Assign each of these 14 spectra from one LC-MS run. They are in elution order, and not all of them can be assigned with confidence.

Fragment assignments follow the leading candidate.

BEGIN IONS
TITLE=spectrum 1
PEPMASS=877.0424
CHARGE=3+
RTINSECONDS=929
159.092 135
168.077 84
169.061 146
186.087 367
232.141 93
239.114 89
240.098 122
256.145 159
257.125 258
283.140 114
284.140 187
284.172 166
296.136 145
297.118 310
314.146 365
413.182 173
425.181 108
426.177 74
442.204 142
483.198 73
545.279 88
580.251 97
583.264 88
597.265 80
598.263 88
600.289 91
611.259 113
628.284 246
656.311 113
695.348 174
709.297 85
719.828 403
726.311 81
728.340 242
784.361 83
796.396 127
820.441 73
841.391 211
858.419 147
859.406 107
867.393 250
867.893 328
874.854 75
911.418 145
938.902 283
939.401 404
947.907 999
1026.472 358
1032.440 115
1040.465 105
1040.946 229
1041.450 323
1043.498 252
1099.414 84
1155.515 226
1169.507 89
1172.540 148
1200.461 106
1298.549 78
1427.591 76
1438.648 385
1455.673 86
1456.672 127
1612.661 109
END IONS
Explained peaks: 186.087 [b2], 314.146 [b3], 297.118 [b3-NH3], 628.284 [b5], 695.348 [y6-H2O], 284.172 [y2], 169.061 [b2-NH3], 296.136 [b3-H2O], 442.204 [b4], 159.092 [imm(W)], 611.259 [b5-NH3], 425.181 [b4-NH3], 600.289 [a5], 168.077 [b2-H2O]
Sequences that fit:
1. GQQQWRGQGQEEEEDMSENVHK	high, 90%
Intensity explained: 23%
Order not fixed by the main ion series: G1-Q2, R6-V20, H21-K22

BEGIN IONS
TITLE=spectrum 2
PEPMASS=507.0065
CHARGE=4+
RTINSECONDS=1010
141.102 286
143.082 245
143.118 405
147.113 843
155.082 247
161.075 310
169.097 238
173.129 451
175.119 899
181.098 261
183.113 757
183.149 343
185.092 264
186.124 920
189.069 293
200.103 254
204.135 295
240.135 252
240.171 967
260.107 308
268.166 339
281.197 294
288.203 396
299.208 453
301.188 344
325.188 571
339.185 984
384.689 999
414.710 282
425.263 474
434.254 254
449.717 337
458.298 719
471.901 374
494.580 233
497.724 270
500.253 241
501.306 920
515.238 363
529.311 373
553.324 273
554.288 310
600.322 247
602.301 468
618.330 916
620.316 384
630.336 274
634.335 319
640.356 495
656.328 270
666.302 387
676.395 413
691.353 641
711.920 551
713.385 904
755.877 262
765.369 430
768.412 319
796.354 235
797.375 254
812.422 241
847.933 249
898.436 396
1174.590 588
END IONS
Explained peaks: 186.124 [y2-H2O], 147.113 [y1], 1174.590 [y11], 204.135 [y2], 656.328 [y12^2], 755.877 [y14^2], 200.103 [b3], 847.933 [y16^2], 143.082 [b2], 812.422 [y15^2]
Sequences that fit:
1. AAGMALAQHPVVNASC(cam)KDGK	high, 90%
Intensity explained: 15%
Order not fixed by the main ion series: A7-Q8, P10-D18

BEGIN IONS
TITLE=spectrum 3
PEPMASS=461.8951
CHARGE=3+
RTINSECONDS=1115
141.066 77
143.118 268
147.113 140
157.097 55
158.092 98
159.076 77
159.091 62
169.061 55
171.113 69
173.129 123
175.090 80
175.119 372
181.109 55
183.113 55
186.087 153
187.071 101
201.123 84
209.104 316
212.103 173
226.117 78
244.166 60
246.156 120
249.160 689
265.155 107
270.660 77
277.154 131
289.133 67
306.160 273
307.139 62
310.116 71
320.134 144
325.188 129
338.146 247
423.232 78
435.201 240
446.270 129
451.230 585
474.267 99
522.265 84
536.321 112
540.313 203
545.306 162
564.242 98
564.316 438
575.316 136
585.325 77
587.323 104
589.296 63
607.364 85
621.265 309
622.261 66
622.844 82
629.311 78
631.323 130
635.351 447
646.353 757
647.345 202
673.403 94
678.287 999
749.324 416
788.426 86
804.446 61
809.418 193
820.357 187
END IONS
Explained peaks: 678.287 [y6], 451.230 [b4], 635.351 [b6], 564.316 [b5], 749.324 [y7], 175.119 [y1], 209.104 [b2], 621.265 [y5], 306.160 [y2], 338.146 [b3], 435.201 [y3], 820.357 [y8], 186.087 [internal AGG], 320.134 [b3-H2O], 536.321 [a5], 187.071 [internal GE], 564.242 [y4], 158.092 [y1-NH3], 226.117 [b4^2], 423.232 [a4], 159.076 [internal GE-CO], 289.133 [y2-NH3], 181.109 [a2], 169.061 [internal GE-H2O]
Sequences that fit:
1. HAELLAAGGEEMR	very high, 99%
Intensity explained: 52%
Order not fixed by the main ion series: H1-A2
Apparently also in the isolation window: VGEYKDYTVDKAVEAR [z=4] - 157.097 [b2], 246.156 [y2], 474.267 [y4], 545.306 [y5], 673.403 [y6], 788.426 [y7]

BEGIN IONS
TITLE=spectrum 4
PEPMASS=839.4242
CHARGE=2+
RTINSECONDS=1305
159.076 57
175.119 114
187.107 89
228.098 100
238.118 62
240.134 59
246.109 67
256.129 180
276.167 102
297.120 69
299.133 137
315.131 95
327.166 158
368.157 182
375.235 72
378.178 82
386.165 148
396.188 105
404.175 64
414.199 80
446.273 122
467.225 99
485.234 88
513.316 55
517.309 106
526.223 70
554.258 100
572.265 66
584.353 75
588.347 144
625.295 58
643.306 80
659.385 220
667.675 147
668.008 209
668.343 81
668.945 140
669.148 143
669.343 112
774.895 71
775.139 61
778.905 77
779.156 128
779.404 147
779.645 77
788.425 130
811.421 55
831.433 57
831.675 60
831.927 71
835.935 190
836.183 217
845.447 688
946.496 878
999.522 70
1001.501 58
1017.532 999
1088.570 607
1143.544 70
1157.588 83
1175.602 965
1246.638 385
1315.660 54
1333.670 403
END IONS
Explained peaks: 1017.532 [y11], 1175.602 [y13], 946.496 [y10], 845.447 [y9], 1088.570 [y12], 1333.670 [y15], 1246.638 [y14], 659.385 [y7], 256.129 [b3-H2O], 327.166 [b4-H2O], 588.347 [y6], 788.425 [y8], 446.273 [y4], 175.119 [y1], 517.309 [y5], 276.167 [y2], 228.098 [internal SSA-H2O], 187.107 [b2], 485.234 [b6-H2O], 1157.588 [y13-H2O], 643.306 [b8-H2O], 414.199 [b5-H2O], 375.235 [y3], 999.522 [y11-H2O], 246.109 [internal SSA], 572.265 [b7-H2O], 159.076 [internal SA], 1315.660 [y15-H2O]
Sequences that fit:
1. VSSASASAATGEAAAAVTR	very high, 99%
Intensity explained: 66%
Order not fixed by the main ion series: V1-S2, S3-A4

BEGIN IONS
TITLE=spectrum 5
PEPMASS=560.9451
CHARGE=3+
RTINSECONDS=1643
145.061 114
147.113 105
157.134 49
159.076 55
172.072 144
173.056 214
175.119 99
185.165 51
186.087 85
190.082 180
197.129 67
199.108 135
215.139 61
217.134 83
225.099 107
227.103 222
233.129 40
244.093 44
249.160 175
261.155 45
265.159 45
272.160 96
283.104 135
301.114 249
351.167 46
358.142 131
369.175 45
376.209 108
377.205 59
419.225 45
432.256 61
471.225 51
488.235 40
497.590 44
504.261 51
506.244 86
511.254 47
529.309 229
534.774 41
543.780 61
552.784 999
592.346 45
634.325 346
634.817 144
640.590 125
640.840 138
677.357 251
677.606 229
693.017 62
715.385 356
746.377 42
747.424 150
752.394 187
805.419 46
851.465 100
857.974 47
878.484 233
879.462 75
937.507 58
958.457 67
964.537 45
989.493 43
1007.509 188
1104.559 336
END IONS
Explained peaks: 552.784 [y9^2], 1104.559 [y9], 301.114 [b3], 173.056 [b2], 1007.509 [y8], 747.424 [y6], 283.104 [b3-H2O], 358.142 [internal PEM], 145.061 [a2], 147.113 [y1], 506.244 [y4], 543.780 [y9-H2O^2], 377.205 [y3], 504.261 [y8^2], 471.225 [internal PEMI], 989.493 [y8-H2O], 746.377 [y12-NH3^2], 488.235 [y4-H2O]
Sequences that fit:
1. DGQLYPEMIKETEK	very high, 99%
Intensity explained: 38%
Order not fixed by the main ion series: D1-G2, L4-Y5, E7-M8, I9-K10, T12-E13
Apparently also in the isolation window: SALVSFVSANK [z=2] - 159.076 [b2], 261.155 [y2], 272.160 [b3], 419.225 [y4], 752.394 [y7], 851.465 [y8]

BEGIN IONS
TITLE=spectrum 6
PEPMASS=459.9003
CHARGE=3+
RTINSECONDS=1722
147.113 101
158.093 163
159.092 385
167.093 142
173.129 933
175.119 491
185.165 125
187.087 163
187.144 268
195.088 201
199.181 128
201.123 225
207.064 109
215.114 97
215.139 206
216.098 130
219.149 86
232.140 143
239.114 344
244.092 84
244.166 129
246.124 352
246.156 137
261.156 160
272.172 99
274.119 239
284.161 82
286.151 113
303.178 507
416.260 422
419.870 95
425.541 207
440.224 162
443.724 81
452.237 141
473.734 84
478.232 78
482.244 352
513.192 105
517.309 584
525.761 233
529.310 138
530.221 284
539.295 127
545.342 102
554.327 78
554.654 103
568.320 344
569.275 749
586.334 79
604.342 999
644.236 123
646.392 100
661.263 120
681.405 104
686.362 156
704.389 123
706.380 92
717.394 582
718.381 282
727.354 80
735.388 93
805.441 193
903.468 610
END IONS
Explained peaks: 604.342 [y6], 517.309 [y5], 303.178 [y3], 175.119 [y1], 416.260 [y4], 530.221 [b5], 158.093 [y1-NH3], 232.140 [y2], 216.098 [b2], 644.236 [b6-NH3], 661.263 [b6], 286.151 [y3-NH3], 513.192 [b5-NH3], 215.114 [y2-NH3], 586.334 [y6-H2O]
Sequences that fit:
1. TNENAMISTLAGR	very high, 99%
Intensity explained: 30%
Order not fixed by the main ion series: T1-N2, E3-A5

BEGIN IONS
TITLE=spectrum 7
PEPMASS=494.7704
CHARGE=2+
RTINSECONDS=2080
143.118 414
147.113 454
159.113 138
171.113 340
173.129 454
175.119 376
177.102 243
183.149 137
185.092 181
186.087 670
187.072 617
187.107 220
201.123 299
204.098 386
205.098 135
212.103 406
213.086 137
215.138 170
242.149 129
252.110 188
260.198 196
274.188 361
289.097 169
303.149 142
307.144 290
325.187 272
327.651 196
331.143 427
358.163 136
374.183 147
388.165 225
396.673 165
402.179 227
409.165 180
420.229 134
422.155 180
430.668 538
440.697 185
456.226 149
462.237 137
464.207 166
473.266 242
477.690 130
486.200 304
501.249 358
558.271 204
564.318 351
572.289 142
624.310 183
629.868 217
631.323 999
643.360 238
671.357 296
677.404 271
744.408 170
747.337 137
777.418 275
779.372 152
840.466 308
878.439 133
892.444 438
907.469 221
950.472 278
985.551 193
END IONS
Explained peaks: 186.087 [y2-H2O], 187.072 [y2-NH3], 331.143 [b3], 143.118 [a2], 204.098 [y2], 501.249 [b5], 171.113 [b2], 671.357 [b7], 643.360 [a7], 388.165 [b4], 303.149 [a3]
Sequences that fit:
1. VAC(cam)GIIGLQG at M+1	high, 90%
Intensity explained: 24%
Order not fixed by the main ion series: V1-A2, I6-G7, Q9-G10

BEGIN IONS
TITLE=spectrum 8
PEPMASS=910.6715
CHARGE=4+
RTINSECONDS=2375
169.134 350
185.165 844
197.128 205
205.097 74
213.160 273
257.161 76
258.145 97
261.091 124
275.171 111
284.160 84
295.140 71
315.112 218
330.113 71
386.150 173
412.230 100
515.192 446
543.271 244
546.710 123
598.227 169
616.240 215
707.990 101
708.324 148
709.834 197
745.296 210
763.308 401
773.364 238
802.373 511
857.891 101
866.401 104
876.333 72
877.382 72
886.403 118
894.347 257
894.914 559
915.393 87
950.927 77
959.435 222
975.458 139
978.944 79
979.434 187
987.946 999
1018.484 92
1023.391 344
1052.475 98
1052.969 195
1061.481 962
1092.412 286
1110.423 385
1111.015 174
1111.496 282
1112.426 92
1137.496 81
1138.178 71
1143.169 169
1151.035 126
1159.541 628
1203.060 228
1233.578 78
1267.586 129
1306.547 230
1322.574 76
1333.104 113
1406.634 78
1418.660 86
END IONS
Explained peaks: 987.946 [y18^2], 1061.481 [y19^2], 185.165 [a2], 1159.541 [y21^2], 894.914 [y16^2], 802.373 [y14^2], 515.192 [internal PGC(cam)AE], 169.134 [internal PV-CO], 213.160 [b2], 543.271 [y4], 773.364 [y21^3], 1203.060 [y22^2], 959.435 [y17^2], 315.112 [internal PGC(cam)], 616.240 [internal PGC(cam)AET], 197.128 [internal PV], 709.834 [y12^2], 1052.969 [y19-NH3^2], 979.434 [y18-NH3^2], 1111.015 [y20^2], 386.150 [internal PGC(cam)A], 1143.169 [y31^3], 708.324 [y19^3 13C], 975.458 [b9], 1267.586 [y23^2], 1151.035 [y21-NH3^2], 261.091 [internal ME], 886.403 [y16-NH3^2], 1333.104 [y24^2], 275.171 [y2], 866.401 [y15^2], 857.891 [y15-NH3^2], 707.990 [y19^3], 412.230 [y3], 1052.475 [y19-H2O^2], 258.145 [y2-NH3], 1018.484 [y8], 1418.660 [y12], 284.160 [internal SPV], 978.944 [y18-H2O^2], 1233.578 [y10], 1406.634 [y25^2], 950.927 [y17-NH3^2], 1322.574 [b12], 257.161 [y2-H2O], 205.097 [internal FG]
Sequences that fit:
1. VIPGC(cam)AETFMESPVFGEGQGQGQSQGFRDMHQK	very high, 99%
Intensity explained: 76%
Order not fixed by the main ion series: V1-I2, P3-T8, G20-Q21, G22-Q23, S24-Q25, G26-D29, Q32-K33

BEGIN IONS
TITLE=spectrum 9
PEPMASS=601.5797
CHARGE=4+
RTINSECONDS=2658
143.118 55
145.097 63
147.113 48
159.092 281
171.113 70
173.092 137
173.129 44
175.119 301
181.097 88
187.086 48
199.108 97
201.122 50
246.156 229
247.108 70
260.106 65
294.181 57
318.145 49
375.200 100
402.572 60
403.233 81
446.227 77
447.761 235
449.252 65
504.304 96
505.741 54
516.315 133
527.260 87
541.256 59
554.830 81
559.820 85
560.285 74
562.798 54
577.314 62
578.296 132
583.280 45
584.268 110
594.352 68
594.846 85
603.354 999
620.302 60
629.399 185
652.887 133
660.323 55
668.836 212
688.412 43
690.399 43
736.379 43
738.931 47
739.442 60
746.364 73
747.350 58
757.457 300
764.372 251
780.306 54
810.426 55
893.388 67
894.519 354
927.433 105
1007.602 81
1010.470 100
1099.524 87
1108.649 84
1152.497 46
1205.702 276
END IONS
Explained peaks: 603.354 [y10^2], 894.519 [y7], 175.119 [y1], 757.457 [y6], 159.092 [imm(W)], 1205.702 [y10], 764.372 [b6], 447.761 [y7^2], 629.399 [y5], 173.092 [internal AT], 516.315 [y4], 652.887 [y11^2], 578.296 [b5], 927.433 [b7], 1010.470 [b8-H2O], 199.108 [internal PT], 504.304 [y8^2], 181.097 [internal PT-H2O], 1099.524 [b9], 594.846 [y10-NH3^2], 1108.649 [y9], 403.233 [y3], 1007.602 [y8], 554.830 [y9^2], 560.285 [b5-H2O], 746.364 [b6-H2O], 171.113 [internal AV], 594.352 [y10-H2O^2], 449.252 [internal PTIH], 145.097 [internal AT-CO], 577.314 [internal PTIHQ], 739.442 [y6-H2O], 402.572 [y10^3], 541.256 [b9-H2O^2], 747.350 [b6-NH3], 143.118 [internal AV-CO], 505.741 [b8-H2O^2], 738.931 [y13^2], 690.399 [internal PTIHQI], 688.412 [y12^2], 736.379 [a6]
Sequences that fit:
1. KYNATWYTAVPTIHQIILDR	very high, 99%
Intensity explained: 76%
Order not fixed by the main ion series: K1-T5, L18-D19

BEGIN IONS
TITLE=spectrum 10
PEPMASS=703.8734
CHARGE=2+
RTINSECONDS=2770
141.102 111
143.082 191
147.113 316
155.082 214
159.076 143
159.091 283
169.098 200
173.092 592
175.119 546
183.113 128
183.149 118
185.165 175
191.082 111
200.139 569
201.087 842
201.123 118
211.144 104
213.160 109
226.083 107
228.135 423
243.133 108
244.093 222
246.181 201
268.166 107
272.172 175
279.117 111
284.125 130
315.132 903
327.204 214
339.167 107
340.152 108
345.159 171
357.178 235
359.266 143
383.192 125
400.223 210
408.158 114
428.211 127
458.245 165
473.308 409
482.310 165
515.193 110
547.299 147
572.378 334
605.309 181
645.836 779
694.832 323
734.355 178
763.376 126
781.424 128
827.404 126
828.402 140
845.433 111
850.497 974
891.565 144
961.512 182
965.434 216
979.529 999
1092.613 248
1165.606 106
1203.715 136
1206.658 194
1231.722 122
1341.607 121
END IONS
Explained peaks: 979.529 [y8], 315.132 [b3], 201.087 [b2], 173.092 [a2], 200.139 [internal NL-CO], 228.135 [internal NL], 473.308 [y4], 572.378 [y5], 147.113 [y1], 1092.613 [y9], 357.178 [internal ENL], 244.093 [internal EN], 327.204 [internal VNL], 246.181 [y2], 1206.658 [y10], 961.512 [y8-H2O], 185.165 [internal LV-CO], 345.159 [internal MVN], 458.245 [internal MVNL], 359.266 [y3], 428.211 [b4], 408.158 [internal EFM], 279.117 [internal FM], 213.160 [internal LV], 243.133 [internal LE], 226.083 [internal EN-H2O], 339.167 [internal ENL-H2O]
Sequences that fit:
1. AENLEFMVNLVK	very high, 99%
Intensity explained: 53%
Order not fixed by the main ion series: A1-E2, E5-M7

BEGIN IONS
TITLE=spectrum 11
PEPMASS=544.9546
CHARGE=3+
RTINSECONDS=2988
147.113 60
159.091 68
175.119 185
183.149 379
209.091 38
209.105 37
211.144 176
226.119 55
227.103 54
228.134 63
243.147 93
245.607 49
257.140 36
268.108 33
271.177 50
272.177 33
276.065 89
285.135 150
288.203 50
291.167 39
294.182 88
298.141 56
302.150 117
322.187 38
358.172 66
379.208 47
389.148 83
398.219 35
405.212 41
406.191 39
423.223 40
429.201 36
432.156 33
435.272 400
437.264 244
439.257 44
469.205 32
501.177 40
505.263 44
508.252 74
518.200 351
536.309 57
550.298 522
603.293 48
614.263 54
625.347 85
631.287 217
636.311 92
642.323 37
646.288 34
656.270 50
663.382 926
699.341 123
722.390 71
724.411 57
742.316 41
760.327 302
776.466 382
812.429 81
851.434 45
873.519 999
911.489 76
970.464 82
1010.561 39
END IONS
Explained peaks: 873.519 [y7], 663.382 [y5], 550.298 [y4], 435.272 [y3], 776.466 [y6], 183.149 [internal PL-CO], 518.200 [b4], 760.327 [b6], 437.264 [y7^2], 631.287 [b5], 175.119 [y1], 211.144 [internal PL], 243.147 [b2], 276.065 [internal DC(cam)], 389.148 [internal DC(cam)L], 970.464 [b8], 358.172 [b3], 226.119 [b2-NH3], 227.103 [internal EP], 614.263 [b5-NH3], 271.177 [y2-NH3], 288.203 [y2], 603.293 [a5], 439.257 [internal PLLD], 742.316 [b6-H2O], 501.177 [b4-NH3], 209.091 [internal EP-H2O]
Sequences that fit:
1. NKDC(cam)LEPLLDFLR	very high, 99%
Intensity explained: 74%
Order not fixed by the main ion series: N1-K2
Apparently also in the isolation window: HAIGEQFEWIEFK [z=3] - 147.113 [y1], 209.105 [b2], 294.182 [y2], 322.187 [b3], 379.208 [b4], 423.223 [y3], 508.252 [b5], 536.309 [y4], 636.311 [b6], 722.390 [y5], 851.434 [y6]

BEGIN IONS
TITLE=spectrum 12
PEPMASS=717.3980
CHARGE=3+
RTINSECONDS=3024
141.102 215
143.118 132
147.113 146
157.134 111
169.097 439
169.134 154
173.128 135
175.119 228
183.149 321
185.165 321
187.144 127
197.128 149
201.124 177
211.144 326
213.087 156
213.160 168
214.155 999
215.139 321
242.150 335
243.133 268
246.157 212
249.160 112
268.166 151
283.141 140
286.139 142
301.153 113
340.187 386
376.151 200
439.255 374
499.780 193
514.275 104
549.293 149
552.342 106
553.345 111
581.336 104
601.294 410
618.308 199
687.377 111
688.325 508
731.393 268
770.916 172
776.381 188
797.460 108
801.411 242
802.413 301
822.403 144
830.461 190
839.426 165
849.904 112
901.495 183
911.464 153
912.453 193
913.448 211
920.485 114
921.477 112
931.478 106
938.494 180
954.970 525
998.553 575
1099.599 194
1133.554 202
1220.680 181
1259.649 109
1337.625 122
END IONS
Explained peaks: 998.553 [y10], 215.139 [a2], 731.393 [y7], 243.133 [b2], 618.308 [y6], 1099.599 [y11], 499.780 [y10^2], 830.461 [y8], 901.495 [y9], 938.494 [b9], 201.124 [y2-NH3], 839.426 [b8], 268.166 [internal PAV], 147.113 [y1], 822.403 [b8-NH3], 283.141 [internal PAN], 920.485 [b9-H2O]
Sequences that fit:
1. ELINSPANVLTPAVLAEEAAK	very high, 99%
Intensity explained: 26%
Order not fixed by the main ion series: E1-L2, I3-N8, A16-A20

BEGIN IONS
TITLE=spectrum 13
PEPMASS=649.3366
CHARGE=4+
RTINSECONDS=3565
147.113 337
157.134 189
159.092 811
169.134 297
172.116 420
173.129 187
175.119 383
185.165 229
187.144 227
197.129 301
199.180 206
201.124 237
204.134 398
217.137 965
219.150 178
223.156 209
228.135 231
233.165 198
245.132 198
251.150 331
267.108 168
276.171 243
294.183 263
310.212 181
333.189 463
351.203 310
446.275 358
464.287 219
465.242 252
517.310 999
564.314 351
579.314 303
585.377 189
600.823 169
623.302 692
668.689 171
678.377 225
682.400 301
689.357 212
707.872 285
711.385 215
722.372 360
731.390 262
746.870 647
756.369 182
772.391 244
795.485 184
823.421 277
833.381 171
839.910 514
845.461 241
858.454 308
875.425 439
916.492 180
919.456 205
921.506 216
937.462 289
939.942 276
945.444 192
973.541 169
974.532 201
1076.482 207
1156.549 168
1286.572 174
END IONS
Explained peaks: 159.092 [imm(W)], 746.870 [y13^2], 839.910 [y14^2], 875.425 [y15^2], 204.134 [y2], 446.275 [y4-H2O], 147.113 [y1], 351.203 [y3], 579.314 [y5], 939.942 [y16^2], 276.171 [b2], 845.461 [b7], 228.135 [b4-NH3^2], 678.377 [y6], 464.287 [y4], 689.357 [y12^2], 585.377 [b5], 310.212 [internal PVI], 916.492 [b8]
Sequences that fit:
1. FKPVIMEAWDEDRDALVDLFGK	high, 90%
Intensity explained: 33%
Order not fixed by the main ion series: F1-K2, P3-I5, E11-L16
Apparently also in the isolation window: HLDVVFFKVDVDELNTVAEEFK [z=4] - 251.150 [b2], 294.183 [y2], 564.314 [b5], 623.302 [y5], 711.385 [b6], 722.372 [y6], 823.421 [y7], 858.454 [b7], 937.462 [y8]

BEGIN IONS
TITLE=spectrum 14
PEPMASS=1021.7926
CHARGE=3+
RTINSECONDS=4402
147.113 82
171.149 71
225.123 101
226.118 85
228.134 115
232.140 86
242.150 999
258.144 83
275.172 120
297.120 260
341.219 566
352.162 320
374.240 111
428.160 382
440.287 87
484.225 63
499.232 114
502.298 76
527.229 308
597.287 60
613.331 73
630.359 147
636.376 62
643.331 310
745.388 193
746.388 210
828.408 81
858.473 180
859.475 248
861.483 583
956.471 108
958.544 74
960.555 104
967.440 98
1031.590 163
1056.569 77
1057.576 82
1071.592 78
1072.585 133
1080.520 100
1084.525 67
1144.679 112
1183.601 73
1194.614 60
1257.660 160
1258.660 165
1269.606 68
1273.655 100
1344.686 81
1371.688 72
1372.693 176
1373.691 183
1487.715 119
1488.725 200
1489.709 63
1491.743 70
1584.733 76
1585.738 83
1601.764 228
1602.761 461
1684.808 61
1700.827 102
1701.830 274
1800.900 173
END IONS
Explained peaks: 643.331 [y5], 956.471 [y8], 232.140 [y2], 828.408 [y7], 171.149 [a2], 1269.606 [y11], 1084.525 [y9]
Sequences that fit:
1. VVPGC(cam)AETFMDSQPM(ox)QGQQQGQPWQGR	low, 40%
2. VVPGC(cam)AETFM(ox)DSQPMQGQQQGQPWQGR	very low, 15%
3. other	low, 45%
Same sequence; the site is what is uncertain.

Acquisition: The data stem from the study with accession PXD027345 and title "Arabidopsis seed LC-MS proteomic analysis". The sample derives from Arabidopsis thaliana. The digesting enzyme was trypsin. MS2 spectra: HCD, acquired on Q Exactive HF.